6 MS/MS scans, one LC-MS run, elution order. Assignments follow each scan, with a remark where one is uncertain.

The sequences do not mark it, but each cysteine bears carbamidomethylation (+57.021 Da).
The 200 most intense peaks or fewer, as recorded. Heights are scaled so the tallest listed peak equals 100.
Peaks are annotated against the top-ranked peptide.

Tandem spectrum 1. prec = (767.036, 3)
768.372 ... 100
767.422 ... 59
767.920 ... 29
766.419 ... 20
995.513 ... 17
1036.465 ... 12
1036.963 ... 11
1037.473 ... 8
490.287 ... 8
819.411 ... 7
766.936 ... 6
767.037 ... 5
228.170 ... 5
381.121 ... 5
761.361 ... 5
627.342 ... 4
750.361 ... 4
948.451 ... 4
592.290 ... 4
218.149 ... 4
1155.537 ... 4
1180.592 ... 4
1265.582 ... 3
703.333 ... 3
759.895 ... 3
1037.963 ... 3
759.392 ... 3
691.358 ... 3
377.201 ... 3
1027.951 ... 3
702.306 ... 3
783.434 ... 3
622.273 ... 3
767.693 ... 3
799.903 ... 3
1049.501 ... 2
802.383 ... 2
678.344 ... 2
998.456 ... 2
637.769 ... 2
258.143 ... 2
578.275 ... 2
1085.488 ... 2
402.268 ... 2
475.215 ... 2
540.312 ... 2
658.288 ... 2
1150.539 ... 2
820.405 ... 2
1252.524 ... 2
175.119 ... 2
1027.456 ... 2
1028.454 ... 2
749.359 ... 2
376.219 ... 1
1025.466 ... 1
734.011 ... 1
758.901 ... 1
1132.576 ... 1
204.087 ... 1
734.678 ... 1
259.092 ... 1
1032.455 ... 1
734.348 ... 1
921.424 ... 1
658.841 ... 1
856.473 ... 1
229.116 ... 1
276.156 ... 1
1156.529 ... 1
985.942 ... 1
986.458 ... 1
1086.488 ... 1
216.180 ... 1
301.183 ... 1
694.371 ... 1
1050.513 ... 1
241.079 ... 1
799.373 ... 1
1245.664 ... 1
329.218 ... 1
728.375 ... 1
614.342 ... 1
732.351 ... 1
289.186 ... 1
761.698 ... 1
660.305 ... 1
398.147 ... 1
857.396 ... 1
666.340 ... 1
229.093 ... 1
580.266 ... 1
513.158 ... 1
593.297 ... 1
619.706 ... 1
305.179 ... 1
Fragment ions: y19^2+ (1036.465); y19^2+ 13C (1036.963); y19^2+ 13C2 (1037.473); y8 (819.411); parent^3+ (767.037); b2 (228.170); parent-NH3^3+ (761.361); y9 (948.451); y6 (592.290); y2 (218.149); y12 (1265.582); y7 (691.358); y19-NH3^2+ (1027.951); y10 (1049.501); y8-NH3 (802.383); y11 (1150.539); y19-H2O^2+ (1027.456); y19-NH3^2+ 13C (1028.454); y4 (376.219); y20^3+ (734.011); y20^3+ 13C2 (734.678); b19-H2O^2+ (1032.455); y20^3+ 13C (734.348); y17^2+ (921.424); y18^2+ (985.942); y10 13C (1050.513); y15^2+ (799.373); b3 (329.218); parent-NH3^3+ 13C (761.698); y6 13C (593.297); y3 (305.179)
Top hit: VKTEEN[Deamidated]GFKDTTEQVSEASAK (95%)
Theoretical neutral mass: 2298.0863 Da
Protein match: Uncharacterized protein (A0A7M6UL74)
Observed mass: 2298.086 Da
Residues the ladder does not order: E5-N6, G7-K9, S16-E17, A20-K21

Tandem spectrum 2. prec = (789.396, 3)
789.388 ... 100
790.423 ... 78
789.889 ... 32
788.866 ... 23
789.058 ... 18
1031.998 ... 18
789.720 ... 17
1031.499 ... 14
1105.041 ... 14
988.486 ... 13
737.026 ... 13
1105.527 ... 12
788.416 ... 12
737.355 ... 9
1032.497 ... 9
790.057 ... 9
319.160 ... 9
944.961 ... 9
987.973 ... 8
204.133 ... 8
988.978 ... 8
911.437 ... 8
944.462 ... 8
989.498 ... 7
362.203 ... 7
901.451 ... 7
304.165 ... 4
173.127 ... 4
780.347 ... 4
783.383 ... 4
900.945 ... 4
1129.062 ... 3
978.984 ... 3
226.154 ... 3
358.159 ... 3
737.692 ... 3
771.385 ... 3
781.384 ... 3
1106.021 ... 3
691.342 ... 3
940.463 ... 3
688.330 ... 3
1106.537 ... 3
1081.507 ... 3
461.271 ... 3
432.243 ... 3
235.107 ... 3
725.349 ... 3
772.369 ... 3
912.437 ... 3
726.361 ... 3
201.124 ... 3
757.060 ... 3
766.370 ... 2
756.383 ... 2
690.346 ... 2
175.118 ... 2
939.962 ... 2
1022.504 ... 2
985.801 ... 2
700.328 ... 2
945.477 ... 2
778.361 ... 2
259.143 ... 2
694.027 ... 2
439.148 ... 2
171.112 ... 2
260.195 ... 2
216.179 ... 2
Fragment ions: y21^2+ 13C (1031.998); y21^2+ (1031.499); y22^2+ (1105.041); y22^3+ (737.026); y22^3+ 13C (737.355); y21^2+ 13C2 (1032.497); y19^2+ 13C (944.961); y20^2+ (987.973); y2 (204.133); y9 (911.437); y19^2+ (944.462); y4 (362.203); y18^2+ 13C (901.451); b3 (304.165); parent-NH3^3+ (783.383); y18^2+ (900.945); y20-H2O^2+ (978.984); y22^3+ 13C2 (737.692); y14-H2O^2+ (691.342); b11 (1081.507); y5 (461.271); int FS (235.107); y9 13C (912.437); b16^2+ (756.383); y10-NH3 (1022.504); y14^2+ (700.328)
Top hit: GVFSSSSSKVDSTGKGTYEVSAGK with an M+1 precursor (99%)
Theoretical neutral mass: 2364.1445 Da
Protein match: Uncharacterized protein (A0A7M7LM08)
Observed mass: 2365.166 Da (M+1 peak)
Residues the ladder does not order: G1-V2, S7-V10, S12-K15, T17-E19, S21-A22, G23-K24

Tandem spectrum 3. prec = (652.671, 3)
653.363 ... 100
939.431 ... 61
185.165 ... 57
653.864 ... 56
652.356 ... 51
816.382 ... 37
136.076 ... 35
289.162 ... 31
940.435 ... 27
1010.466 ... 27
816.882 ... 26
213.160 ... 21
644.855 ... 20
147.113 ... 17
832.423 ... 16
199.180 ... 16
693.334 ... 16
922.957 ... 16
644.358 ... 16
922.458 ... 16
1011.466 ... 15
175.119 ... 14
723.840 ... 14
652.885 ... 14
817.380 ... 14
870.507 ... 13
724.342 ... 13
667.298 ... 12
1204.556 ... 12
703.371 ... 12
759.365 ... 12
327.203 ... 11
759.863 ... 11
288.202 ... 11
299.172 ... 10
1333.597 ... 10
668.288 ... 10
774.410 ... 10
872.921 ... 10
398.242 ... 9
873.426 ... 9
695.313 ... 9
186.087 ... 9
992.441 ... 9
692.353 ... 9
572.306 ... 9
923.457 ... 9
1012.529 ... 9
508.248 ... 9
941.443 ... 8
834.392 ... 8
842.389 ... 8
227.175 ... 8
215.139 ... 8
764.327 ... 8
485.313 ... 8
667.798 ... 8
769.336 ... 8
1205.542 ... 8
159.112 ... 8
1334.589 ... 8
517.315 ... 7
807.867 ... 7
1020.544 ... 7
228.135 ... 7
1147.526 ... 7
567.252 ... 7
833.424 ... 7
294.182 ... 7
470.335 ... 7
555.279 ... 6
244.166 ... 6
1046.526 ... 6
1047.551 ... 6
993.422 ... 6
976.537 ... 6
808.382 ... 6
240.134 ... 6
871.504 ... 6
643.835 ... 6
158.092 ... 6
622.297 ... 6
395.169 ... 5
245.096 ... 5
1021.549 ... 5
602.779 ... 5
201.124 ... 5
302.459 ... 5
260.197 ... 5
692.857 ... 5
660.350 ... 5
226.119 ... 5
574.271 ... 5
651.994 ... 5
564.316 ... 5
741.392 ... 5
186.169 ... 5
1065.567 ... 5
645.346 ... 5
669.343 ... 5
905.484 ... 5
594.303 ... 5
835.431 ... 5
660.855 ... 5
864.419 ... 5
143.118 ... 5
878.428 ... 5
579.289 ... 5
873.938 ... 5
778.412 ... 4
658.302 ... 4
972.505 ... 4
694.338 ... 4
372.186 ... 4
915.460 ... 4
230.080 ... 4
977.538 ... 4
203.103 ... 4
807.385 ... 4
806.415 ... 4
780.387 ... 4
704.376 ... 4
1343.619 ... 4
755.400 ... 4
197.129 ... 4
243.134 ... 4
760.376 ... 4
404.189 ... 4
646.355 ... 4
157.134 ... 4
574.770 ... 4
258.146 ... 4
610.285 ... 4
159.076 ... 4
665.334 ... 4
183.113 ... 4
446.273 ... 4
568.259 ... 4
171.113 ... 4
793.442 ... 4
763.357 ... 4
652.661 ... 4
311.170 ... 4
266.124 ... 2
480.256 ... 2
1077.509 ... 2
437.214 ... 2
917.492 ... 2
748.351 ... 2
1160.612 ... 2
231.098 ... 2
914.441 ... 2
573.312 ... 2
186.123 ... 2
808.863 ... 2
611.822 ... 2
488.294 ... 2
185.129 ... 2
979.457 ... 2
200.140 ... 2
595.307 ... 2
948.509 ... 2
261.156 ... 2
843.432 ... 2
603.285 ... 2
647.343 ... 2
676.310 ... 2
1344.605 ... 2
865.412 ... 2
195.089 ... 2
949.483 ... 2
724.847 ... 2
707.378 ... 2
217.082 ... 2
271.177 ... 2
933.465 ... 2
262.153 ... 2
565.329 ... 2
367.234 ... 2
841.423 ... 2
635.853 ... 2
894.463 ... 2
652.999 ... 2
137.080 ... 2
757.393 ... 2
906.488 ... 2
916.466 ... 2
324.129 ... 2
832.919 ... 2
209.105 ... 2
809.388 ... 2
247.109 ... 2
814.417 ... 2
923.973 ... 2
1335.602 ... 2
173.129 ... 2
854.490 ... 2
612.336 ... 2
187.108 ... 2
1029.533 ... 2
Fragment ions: y8 (832.423); y1 (175.119); y7 (703.371); y13^2+ (692.353); b5 (572.306); y5 (517.315); y8 13C (833.424); b5-NH3 (555.279); b9 (976.537); y12^2+ (643.835); y1-NH3 (158.092); y13^2+ 13C (692.857); y13-CH4SO^2+ (660.350); b2-H2O (226.119); b6 (669.343); y13-CH4SO^2+ 13C (660.855); y9-CH4SO (915.460); b9 13C (977.538); y7 13C (704.376); y4 (446.273); b9-NH3^2+ (480.256); b5 13C (573.312); y9 (979.457); y2 (262.153); y9-CH4SO 13C (916.466); y8-H2O (814.417)
Top hit: DKLTNPPPLM[Oxidation]EGEALASR with an M+1 precursor (80%)
Observed mass: 1954.991 Da (M+1 peak)

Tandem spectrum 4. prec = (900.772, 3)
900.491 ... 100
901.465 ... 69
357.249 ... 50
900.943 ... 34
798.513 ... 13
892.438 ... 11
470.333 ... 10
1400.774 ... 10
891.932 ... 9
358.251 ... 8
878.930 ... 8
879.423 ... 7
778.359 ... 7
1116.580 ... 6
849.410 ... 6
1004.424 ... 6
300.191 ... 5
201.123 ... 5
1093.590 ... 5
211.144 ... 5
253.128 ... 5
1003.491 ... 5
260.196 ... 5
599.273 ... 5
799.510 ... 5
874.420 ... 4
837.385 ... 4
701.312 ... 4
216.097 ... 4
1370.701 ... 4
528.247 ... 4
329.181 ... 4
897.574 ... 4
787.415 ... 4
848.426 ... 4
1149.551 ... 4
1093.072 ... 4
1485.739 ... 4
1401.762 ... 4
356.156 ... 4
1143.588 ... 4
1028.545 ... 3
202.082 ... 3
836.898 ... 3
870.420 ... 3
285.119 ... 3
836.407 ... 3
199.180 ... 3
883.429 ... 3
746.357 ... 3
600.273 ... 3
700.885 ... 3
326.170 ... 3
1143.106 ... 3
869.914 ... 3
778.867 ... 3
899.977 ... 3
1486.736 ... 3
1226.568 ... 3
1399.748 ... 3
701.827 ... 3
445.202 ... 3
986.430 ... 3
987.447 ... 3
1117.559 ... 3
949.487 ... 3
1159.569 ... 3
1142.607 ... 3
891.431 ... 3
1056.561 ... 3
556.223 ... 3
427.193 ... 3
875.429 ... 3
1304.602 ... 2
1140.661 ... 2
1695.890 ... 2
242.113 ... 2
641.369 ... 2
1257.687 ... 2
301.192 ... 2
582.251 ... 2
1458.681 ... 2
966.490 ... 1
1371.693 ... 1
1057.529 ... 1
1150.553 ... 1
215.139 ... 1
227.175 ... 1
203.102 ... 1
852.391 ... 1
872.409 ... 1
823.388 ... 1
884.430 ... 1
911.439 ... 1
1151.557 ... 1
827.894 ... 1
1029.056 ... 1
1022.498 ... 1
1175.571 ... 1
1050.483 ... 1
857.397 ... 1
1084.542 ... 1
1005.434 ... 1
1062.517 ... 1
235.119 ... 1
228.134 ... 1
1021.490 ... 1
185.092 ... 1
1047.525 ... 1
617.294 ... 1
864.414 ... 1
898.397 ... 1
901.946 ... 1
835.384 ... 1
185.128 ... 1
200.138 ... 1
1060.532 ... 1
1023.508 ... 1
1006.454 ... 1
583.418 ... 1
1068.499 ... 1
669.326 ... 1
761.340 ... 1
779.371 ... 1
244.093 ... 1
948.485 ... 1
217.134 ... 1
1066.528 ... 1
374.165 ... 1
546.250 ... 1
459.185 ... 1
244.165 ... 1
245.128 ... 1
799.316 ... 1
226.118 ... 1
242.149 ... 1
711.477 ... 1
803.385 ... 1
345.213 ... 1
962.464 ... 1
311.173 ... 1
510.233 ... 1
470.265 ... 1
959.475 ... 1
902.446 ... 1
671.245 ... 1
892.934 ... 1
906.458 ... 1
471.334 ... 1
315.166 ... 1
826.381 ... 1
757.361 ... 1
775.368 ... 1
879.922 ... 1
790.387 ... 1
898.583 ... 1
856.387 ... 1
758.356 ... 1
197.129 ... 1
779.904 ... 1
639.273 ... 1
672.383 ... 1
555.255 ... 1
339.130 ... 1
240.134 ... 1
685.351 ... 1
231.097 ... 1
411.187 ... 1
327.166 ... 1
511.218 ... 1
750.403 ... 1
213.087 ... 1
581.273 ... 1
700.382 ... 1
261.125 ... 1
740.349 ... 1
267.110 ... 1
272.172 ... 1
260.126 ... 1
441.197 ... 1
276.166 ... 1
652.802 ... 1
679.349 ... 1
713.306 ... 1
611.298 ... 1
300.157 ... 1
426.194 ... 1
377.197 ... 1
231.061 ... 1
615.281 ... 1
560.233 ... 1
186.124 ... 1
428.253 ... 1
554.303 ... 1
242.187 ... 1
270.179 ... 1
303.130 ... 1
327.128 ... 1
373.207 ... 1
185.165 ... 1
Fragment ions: y3 (357.249); y7 (798.513); y4 (470.333); y3 13C (358.251); b11 (1004.424); y2 (260.196); b7-H2O (599.273); y7 13C (799.510); y12 (1370.701); b6-H2O (528.247); int SQI (329.181); y8 (897.574); y13 (1485.739); b4-H2O (356.156); b2 (202.082); b3-H2O (285.119); b7-H2O 13C (600.273); int DPL (326.170); y13 13C (1486.736); b5 (445.202); b11-H2O (986.430); int PLDDD (556.223); b5-H2O (427.193); y10 (1140.661); y15 (1695.890); int STA-H2O (242.113); y12 13C (1371.693); b11 13C (1005.434); b7 (617.294); y5 (583.418); b4 (374.165); b6 (546.250); y6 (711.477); int SQI-H2O (311.173); y4 13C (471.334); int QVS (315.166); b9 (775.368); y8 13C (898.583); int STA (260.126); int DPLD (441.197); int VSQI (428.253); y2-H2O (242.187); b3 (303.130); int NDP (327.128)
Top hit: NSTAATAGTNDPLDDDDQVSQIIPLK with an M+1 precursor (99%)
Theoretical neutral mass: 2698.2933 Da
Observed mass: 2699.294 Da (M+1 peak)
Residues the ladder does not order: N1-S2, G8-T9, N10-D11, P12-L13, D17-Q18, L25-K26

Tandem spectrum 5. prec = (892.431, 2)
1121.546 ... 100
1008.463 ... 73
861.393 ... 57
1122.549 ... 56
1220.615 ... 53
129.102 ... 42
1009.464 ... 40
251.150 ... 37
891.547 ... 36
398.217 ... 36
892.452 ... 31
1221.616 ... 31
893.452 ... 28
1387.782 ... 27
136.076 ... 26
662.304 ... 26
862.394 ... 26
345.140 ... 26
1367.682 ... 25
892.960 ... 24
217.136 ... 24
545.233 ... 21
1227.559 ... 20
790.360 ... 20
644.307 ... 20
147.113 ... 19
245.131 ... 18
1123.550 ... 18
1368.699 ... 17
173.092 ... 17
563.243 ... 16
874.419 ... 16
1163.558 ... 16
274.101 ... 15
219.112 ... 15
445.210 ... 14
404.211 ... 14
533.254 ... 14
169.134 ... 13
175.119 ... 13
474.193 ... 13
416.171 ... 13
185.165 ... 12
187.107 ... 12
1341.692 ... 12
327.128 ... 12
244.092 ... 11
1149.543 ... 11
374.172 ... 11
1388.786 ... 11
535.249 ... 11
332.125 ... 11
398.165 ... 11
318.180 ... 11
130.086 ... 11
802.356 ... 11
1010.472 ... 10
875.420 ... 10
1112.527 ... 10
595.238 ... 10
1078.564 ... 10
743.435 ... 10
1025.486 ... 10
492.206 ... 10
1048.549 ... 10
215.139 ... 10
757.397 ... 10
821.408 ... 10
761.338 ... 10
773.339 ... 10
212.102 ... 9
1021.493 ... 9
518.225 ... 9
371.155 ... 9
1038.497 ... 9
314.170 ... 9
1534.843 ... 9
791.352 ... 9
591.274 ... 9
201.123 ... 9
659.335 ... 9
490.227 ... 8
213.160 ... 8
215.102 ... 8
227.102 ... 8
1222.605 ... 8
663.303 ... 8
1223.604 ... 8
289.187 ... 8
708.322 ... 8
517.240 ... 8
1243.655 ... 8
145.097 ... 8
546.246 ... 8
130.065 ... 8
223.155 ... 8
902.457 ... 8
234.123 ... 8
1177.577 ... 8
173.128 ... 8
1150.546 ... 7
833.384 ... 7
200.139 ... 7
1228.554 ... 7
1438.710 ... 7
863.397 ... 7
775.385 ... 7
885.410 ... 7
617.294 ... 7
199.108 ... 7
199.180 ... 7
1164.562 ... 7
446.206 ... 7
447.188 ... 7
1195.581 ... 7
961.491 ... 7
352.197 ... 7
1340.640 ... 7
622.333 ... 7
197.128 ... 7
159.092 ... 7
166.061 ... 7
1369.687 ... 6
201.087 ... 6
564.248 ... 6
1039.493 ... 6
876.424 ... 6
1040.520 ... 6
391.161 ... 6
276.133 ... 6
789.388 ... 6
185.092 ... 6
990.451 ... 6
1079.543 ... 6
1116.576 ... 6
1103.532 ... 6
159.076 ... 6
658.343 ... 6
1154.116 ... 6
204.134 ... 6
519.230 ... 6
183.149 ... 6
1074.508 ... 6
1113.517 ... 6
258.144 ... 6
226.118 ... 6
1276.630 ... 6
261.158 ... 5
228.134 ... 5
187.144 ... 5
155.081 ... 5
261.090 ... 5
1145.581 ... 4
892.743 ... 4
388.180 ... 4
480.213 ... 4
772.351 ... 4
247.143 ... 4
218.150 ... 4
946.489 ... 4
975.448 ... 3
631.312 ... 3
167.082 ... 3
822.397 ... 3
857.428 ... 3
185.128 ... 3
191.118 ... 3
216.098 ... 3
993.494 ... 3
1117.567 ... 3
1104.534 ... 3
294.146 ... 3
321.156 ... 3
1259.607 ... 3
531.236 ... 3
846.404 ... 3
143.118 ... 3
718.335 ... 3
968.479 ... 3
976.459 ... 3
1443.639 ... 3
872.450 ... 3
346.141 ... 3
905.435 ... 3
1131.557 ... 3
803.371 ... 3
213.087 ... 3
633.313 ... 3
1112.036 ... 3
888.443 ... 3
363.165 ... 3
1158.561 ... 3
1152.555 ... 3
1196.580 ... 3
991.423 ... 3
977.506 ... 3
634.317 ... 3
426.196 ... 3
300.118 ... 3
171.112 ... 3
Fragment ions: b11 (1121.546); y9 (1008.463); y8 (861.393); b11 13C (1122.549); y11 (1220.615); y1-H2O (129.102); y9 13C (1009.464); y11 13C (1221.616); b7 (662.304); y8 13C (862.394); b4 (345.140); y12 (1367.682); b6-H2O (545.233); y7 (790.360); b7-H2O (644.307); y1 (147.113); b11 13C2 (1123.550); b2 (173.092); b6 (563.243); int TGD (274.101); int AF (219.112); y4 (404.211); y5 (533.254); b5 (416.171); int VL-CO (185.165); b4-H2O (327.128); int GDA (244.092); a6 (535.249); b5-H2O (398.165); int AFV (318.180); y1-NH3 (130.086); y9 13C2 (1010.472); y7-NH3 (773.339); b3-H2O (212.102); y2-NH3 (201.123); int VL (213.160); b7 13C (663.303); y3 (289.187); a2 (145.097); y2-H2O (200.139); y13 (1438.710); y8 13C2 (863.397); b6 13C (564.248); int GDAF (391.161); y9-H2O (990.451); int TG (159.076); int LF (261.158); b2-H2O (155.081); a5 (388.180); y7-H2O (772.351); int FV (247.143); y2 (218.150); int AF-CO (191.118); b10 (993.494); b4 13C (346.141); y9-NH3 (991.423); a7 (634.317)
Top hit: ATGDAFVLFAQEEDAAK with an M+1 precursor (99%)
Theoretical neutral mass: 1781.8472 Da
Observed mass: 1782.847 Da (M+1 peak)
Residues the ladder does not order: A1-T2, G3-D4

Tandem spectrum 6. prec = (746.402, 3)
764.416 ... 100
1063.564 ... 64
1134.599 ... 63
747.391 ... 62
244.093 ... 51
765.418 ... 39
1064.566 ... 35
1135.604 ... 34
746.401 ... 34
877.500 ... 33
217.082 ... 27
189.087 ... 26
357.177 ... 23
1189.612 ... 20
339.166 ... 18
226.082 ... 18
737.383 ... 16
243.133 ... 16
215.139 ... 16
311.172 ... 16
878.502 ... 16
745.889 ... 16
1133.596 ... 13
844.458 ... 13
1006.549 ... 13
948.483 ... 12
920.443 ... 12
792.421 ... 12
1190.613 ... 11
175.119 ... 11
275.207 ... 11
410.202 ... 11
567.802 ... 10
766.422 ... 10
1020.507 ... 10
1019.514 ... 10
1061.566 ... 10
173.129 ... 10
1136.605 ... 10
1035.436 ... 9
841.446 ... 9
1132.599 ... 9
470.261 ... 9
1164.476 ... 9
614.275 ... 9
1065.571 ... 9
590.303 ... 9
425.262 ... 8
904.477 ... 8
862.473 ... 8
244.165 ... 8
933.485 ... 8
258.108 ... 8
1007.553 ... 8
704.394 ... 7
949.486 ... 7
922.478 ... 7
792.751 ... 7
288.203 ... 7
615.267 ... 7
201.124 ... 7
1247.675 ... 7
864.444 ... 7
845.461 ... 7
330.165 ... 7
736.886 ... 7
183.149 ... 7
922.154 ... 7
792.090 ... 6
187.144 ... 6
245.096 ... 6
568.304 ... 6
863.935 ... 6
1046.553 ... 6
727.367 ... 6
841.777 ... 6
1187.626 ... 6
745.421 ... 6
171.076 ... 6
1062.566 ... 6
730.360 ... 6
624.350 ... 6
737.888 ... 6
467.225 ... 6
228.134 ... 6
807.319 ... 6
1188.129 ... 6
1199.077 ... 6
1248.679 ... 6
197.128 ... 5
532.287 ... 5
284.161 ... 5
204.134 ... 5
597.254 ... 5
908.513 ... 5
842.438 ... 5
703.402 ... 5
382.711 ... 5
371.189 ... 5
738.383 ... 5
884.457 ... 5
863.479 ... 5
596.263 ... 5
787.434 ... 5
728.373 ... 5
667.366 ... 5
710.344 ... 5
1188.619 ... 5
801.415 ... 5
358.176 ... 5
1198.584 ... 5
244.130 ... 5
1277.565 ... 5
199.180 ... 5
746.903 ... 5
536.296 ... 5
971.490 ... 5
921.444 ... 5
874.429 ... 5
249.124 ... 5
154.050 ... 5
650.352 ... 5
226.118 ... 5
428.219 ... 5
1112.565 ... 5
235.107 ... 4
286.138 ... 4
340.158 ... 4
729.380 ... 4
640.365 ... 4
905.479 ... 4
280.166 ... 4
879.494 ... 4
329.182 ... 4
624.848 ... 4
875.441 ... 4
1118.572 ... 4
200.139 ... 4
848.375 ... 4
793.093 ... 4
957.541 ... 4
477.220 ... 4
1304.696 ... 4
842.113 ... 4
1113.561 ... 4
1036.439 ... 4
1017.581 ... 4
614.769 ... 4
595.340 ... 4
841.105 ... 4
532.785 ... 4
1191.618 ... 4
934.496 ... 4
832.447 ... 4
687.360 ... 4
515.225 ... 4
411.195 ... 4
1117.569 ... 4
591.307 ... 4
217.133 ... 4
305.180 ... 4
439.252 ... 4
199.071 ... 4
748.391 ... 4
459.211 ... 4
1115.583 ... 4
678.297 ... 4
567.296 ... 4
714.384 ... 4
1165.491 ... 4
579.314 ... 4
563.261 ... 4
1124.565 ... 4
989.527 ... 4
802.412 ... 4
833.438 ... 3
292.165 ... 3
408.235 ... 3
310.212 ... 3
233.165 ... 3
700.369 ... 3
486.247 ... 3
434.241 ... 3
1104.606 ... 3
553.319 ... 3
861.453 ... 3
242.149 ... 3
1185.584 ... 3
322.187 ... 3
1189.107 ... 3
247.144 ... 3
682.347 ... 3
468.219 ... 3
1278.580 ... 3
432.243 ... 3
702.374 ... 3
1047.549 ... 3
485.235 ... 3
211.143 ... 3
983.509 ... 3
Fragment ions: y11 13C (1134.599); y11 13C2 (1135.604); b11 (1189.612); y14^2+ 13C (737.383); b3-H2O (311.172); y11 (1133.596); b11 13C (1190.613); y11^2+ 13C (567.802); y11 13C3 (1136.605); y9 (933.485); y14^2+ (736.886); y11^2+ 13C2 (568.304); y10 (1046.553); y14^2+ 13C2 (737.888); y2 (204.134); y7 (703.402); y14^2+ 13C3 (738.383); b9-H2O (971.490); b8-H2O (874.429); b3 (329.182); b11 13C2 (1191.618); y9 13C (934.496); y8 (832.447); y3 (305.180); y11-H2O (1115.583); y11^2+ (567.296); y10 13C (1047.549)
Top hit: QTVFSLSEPISITEGEIVTGK with an M+2 precursor (55%) or KLQNSGYEVIFLGFGLPEPK with an M+1 precursor (20%)
More than one peptide fits the precursor and some of the fragments.
Observed mass: 2236.184 Da (M+2 peak)

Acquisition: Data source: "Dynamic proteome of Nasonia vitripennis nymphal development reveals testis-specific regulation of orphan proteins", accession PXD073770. The sample originates from Nasonia vitripennis. Enzyme used for proteolysis: trypsin. Note that the instrument was Q Exactive HF.